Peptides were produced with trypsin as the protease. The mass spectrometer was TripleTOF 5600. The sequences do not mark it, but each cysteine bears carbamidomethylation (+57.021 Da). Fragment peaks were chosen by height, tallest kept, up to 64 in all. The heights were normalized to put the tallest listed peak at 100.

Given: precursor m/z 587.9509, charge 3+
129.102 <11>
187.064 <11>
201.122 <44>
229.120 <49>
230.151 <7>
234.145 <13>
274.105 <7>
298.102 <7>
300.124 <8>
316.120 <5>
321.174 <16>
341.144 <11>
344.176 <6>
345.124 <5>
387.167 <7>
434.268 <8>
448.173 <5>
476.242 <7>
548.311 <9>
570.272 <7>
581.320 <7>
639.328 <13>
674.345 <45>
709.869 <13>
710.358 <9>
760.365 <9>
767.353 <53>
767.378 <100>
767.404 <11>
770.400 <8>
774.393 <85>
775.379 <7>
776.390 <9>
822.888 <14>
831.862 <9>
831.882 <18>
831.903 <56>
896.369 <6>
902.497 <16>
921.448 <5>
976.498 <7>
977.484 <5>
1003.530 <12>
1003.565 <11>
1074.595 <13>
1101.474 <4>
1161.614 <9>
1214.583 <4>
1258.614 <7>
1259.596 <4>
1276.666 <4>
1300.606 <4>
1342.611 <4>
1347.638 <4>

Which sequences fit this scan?
  VEDAADSATKPENLSSK (99%)

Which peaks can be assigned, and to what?
129.102,y1-H2O
201.122,a2
229.120,b2
230.151,int. TK
234.145,y2
274.105,int. ADS
321.174,y3
434.268,y4
548.311,y5
581.320,y11²⁺
674.345,y13²⁺
709.869,y14²⁺
767.378,y15²⁺
774.393,y7
822.888,y16-H2O²⁺
831.903,y16²⁺
902.497,y8
1003.530,y9
1074.595,y10
1161.614,y11
1214.583,b12
1258.614,y12-H2O
1259.596,y12-NH3
1276.666,y12

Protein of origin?
Proliferation marker protein Ki-67 (MKI67, P46013), residues 405 to 421.